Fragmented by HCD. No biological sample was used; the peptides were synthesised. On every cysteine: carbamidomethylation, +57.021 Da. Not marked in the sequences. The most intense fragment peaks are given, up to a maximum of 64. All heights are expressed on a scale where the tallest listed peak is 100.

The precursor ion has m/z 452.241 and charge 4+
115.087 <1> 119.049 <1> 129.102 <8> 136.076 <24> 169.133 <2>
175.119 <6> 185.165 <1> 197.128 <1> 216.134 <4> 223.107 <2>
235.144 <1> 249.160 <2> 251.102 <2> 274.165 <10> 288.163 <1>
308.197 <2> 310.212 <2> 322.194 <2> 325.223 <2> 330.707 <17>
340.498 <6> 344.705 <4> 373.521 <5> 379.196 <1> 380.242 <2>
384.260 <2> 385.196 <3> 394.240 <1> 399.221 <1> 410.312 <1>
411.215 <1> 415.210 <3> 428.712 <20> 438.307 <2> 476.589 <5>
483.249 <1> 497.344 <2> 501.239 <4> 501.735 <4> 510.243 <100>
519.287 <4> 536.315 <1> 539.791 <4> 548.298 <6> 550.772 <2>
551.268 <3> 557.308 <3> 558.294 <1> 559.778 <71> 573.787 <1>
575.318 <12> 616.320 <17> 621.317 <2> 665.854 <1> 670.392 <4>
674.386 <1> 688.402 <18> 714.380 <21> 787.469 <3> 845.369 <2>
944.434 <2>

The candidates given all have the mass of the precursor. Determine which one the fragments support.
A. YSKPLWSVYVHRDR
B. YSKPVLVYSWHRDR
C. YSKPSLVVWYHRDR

B
Tally of matched b and y ions: 8 for A, 22 for B and 8 for C.

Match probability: 99%
Marked peaks:
  175.12 y1
  385.20 y5^2
  428.71 y6^2
  510.24 y7^2
  340.50 y7^3
  559.78 y8^2
  373.52 y8^3
  616.32 y9^2
  411.22 y9^3
  665.85 y10^2
  714.38 y11^2
  476.59 y11^3
  548.30 y13^3
  251.10 b2
  379.20 b3
  575.32 b5
  288.16 b5^2
  688.40 b6
  344.71 b6^2
  787.47 b7
  394.24 b7^2
  519.29 b9^2
  501.24 y7-18^2
  501.74 y7-17^2
  550.77 y8-18^2
  551.27 y8-17^2
  557.31 b5-18
  558.29 b5-17
  670.39 b6-18
  223.11 a2
  169.13 int. PV-28
  197.13 int. PV
  216.13 int. SK
  310.21 int. PVL
  325.22 int. KPV
  438.31 int. KPVL
  136.08 Imm-Y